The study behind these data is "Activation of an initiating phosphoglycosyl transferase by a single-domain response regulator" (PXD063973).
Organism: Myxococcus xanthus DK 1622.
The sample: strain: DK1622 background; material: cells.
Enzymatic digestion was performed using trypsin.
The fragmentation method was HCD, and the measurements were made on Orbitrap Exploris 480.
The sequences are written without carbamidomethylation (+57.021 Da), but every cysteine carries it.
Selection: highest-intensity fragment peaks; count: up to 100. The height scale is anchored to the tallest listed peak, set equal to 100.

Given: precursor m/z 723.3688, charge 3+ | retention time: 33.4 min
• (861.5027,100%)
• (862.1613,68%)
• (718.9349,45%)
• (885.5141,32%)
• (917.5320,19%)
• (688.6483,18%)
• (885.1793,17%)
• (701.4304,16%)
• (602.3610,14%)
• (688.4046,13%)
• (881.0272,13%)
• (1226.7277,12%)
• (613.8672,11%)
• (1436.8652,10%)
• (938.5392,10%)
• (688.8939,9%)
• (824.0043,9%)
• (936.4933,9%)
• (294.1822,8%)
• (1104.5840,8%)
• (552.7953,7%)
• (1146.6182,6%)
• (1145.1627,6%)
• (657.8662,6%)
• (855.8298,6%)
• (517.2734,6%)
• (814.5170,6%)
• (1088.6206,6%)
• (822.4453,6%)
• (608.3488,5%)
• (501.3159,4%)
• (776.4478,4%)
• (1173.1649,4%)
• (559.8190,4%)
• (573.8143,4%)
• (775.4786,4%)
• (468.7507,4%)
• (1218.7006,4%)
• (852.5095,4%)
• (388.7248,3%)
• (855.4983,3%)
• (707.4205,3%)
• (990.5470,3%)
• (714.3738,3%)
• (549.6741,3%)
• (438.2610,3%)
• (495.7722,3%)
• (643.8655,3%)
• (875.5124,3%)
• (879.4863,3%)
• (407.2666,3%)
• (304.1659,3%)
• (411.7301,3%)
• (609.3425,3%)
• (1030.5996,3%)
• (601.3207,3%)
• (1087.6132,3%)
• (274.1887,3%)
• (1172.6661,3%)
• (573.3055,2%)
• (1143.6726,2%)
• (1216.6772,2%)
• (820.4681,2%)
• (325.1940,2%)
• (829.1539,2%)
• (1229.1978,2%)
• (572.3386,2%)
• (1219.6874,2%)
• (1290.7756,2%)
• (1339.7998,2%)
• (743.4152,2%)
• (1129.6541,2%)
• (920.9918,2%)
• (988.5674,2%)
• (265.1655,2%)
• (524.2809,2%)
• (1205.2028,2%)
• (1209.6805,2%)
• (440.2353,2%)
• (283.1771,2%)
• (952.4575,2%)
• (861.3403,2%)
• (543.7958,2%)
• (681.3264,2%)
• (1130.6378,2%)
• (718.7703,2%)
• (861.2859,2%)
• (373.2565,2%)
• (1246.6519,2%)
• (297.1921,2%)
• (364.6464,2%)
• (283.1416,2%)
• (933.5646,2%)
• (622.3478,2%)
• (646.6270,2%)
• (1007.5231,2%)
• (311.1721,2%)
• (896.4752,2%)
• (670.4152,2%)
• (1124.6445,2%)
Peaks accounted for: 274.19: y2 +VR, 373.26: y3 +V, 501.32: y4 +Q, 602.36: y5 +T, 701.43: y6 +V, 814.52: y7 +I, 1087.61: y10 +SDA, 304.17: b3 +GVF, 681.33: b6 +YDV
Match: GVFYDVDGVESDAIVTQVVR - very likely, 90%
Formula: C96H150N24O33
Precursor error: +2.2 ppm
Matched intensity: 8%
Bonds covered: 9 of 19
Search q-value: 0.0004
Protein match: Kinesin (MXAN_3009, Q1D805)
Neutral mass: 2167.085 Da
Likely interfering peptide: AAPAPARPSVVDGGPLPIPQRPVLELFK (4+), giving 294.18: y2, 311.17: b4, 407.27: y3, 1226.73: y10, 1246.65: b14, 1436.87: y12